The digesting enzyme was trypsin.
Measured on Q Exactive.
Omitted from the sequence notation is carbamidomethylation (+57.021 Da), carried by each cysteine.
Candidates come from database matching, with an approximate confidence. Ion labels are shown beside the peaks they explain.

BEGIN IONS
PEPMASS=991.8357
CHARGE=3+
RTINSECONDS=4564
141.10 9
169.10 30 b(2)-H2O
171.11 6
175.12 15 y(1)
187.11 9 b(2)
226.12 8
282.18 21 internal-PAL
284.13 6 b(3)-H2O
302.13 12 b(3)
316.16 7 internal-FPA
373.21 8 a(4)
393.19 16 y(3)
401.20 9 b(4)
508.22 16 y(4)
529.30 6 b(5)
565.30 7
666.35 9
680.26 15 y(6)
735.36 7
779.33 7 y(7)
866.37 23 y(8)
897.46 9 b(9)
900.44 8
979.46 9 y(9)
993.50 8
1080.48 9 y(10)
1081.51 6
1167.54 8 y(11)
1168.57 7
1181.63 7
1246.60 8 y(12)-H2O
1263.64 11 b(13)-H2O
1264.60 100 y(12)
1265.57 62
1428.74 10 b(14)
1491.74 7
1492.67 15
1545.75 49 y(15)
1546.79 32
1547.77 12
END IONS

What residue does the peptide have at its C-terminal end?
Arginine (R)

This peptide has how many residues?
Length: 29 residues.

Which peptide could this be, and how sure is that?
#1 VSDVKPPSSPVTSFPALPSTLSVGDDSMR (confidence 0.99)

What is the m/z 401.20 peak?
At m/z 401.20: b(4), corresponding to the first 4 residues (VSDV), charge 1+.